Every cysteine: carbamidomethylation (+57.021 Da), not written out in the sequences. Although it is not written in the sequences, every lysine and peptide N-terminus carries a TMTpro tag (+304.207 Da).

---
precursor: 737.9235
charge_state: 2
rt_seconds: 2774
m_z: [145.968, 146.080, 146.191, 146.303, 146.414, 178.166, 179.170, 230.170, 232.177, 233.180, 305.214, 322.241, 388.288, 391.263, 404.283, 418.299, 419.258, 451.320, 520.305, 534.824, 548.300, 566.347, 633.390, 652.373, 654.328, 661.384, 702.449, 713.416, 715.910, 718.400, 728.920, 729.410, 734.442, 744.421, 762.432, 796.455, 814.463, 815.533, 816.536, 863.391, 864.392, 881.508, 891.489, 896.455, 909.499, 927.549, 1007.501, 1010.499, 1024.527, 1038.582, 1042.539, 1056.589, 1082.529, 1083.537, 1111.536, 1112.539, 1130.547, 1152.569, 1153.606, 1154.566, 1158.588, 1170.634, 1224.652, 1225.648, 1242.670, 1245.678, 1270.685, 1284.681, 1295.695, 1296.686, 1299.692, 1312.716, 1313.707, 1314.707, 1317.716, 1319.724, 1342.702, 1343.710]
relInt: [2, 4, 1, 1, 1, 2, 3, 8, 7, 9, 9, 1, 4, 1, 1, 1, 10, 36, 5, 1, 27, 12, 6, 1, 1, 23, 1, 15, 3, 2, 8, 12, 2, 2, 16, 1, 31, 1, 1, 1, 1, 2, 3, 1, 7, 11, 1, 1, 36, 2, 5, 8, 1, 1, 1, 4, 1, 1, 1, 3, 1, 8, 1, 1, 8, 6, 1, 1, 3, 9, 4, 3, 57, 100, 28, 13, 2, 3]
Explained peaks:
| m/z | ion |
|---|---|
| 305.214 | whole tag |
| 391.263 | a1 |
| 419.258 | b1 |
| 451.320 | y1 |
| 520.305 | a2 |
| 548.300 | b2 |
| 566.347 | y2 |
| 633.390 | a3 |
| 661.384 | b3 |
| 713.416 | y3 |
| 728.920 | parent-H2O(2+) |
| 729.410 | parent-NH3(2+) |
| 734.442 | a4 |
| 744.421 | b4-H2O |
| 762.432 | b4 |
| 796.455 | y4-H2O |
| 814.463 | y4 |
| 881.508 | a5 |
| 891.489 | b5-H2O |
| 909.499 | b5 |
| 927.549 | y5 |
| 1007.501 | b6-NH3 |
| 1024.527 | b6 |
| 1038.582 | y6-H2O |
| 1056.589 | y6 |
Match: NEITFDK
Reliability: 99%
Monoisotopic mass: 1473.8324 Da
Mass error: +0.0 ppm
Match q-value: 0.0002
Order not fixed by the main ion series: none

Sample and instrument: The sample analysed here came from Mus musculus. Sample conditions: extract: streptavidin-enriched biotinylated proteins; fraction: fraction 5. Peptides were produced with trypsin as the protease. Fragmentation used: HCD.